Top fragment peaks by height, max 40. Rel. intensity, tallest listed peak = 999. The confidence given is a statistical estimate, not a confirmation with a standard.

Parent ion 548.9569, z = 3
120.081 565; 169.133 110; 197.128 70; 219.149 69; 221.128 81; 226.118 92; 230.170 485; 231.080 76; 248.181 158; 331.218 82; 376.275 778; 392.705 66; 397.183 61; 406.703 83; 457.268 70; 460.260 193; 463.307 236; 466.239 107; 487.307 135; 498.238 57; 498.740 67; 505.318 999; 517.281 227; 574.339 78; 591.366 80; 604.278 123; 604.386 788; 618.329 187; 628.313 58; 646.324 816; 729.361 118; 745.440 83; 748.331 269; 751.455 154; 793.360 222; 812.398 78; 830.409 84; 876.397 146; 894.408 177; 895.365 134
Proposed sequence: (tmt)-TEGEM(ox)TFVEK(tmt)
Confidence: 99%
PTMs: a TMT 6/10/11-plex tag on the N-terminus, oxidation on M5 and a TMT 6/10/11-plex tag on K10; Formula: C66[13C]8H119N13[15N]2O24S; Precursor mass error: +0.4 ppm; Source protein: SAXO downstream of blistered (Sdb, A1Z9M5); Species: Drosophila melanogaster; Order taken from the database: none
Ions assigned:
mz,ion
120.081,Imm-F
230.170,intact tag
331.218,b1
376.275,y1
460.260,b2
487.307,y2-H2O
505.318,y2
517.281,b3
604.386,y3
618.329,a4
628.313,b4-H2O
646.324,b4
729.361,b5-CH4SO
751.455,y4
793.360,b5
830.409,b6-CH4SO
876.397,b6-H2O
894.408,b6

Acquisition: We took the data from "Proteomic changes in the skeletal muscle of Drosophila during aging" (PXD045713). Species sampled: Drosophila melanogaster. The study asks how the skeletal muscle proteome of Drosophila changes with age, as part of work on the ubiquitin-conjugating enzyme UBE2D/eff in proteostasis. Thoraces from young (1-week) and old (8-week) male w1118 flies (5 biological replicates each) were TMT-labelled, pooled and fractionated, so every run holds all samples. Experimental condition: run type: fraction series; strain: w1118; material: thorax (skeletal muscle), male; mixed conditions: age 1 week and 8 weeks; fraction: 7. The peptides come from proteins digested with trypsin. Recorded with HCD fragmentation (instrument: Orbitrap Fusion).